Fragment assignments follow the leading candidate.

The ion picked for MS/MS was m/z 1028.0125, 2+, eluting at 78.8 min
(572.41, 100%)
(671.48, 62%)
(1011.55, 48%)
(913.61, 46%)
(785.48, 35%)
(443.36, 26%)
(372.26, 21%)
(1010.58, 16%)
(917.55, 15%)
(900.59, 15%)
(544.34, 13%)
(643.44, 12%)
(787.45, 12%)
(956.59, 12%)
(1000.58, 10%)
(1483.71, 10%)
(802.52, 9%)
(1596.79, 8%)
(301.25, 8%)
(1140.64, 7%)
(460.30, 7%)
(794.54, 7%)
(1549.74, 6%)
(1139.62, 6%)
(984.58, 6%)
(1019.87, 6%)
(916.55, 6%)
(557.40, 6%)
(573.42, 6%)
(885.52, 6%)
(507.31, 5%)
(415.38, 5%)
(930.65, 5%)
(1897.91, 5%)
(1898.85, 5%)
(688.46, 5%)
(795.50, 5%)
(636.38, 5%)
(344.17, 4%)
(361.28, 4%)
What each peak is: 361.28 b1, 443.36 b2-NH3, 460.30 b2, 507.31 y2, 636.38 y3, 794.54 y5, 916.55 b6, 1139.62 y8
Candidates:
1) [TMT6plex]-MVINNDDTESAEMK[TMT6plex] 0.85
Modifications: a TMT 6/10/11-plex tag on the N-terminus and a TMT 6/10/11-plex tag on K14 | Chemical formula: C79[13C]8H145N19[15N]2O31S2 | Calculated mass: 2054.0066 Da | Share of listed intensity explained: 11% | Bonds covered: 6 of 13 | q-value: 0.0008 | Taxon: Homo sapiens | Neutral mass: 2054.010 Da | Order not fixed by the main ion series: I3-D6, D7-E9, S10-A11, M13-K14

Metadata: The sample derives from Homo sapiens. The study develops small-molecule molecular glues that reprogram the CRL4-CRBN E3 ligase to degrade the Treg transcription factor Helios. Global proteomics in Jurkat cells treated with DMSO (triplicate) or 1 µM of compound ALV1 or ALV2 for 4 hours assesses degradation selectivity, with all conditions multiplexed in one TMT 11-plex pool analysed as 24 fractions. Sample details: run type: fraction series; strain: Jurkat; material: cells; health: T-cell acute lymphoblastic leukemia cell line; time: 4 hours; tmt channels: vehicle (DMSO) x3, ALV1 1 µM, ALV2 1 µM; fraction: 24. Enzyme used for proteolysis: trypsin. Fragmentation: CID; instrument: Orbitrap Fusion Lumos. MS2 resolution: low (0.5 m/z tolerance).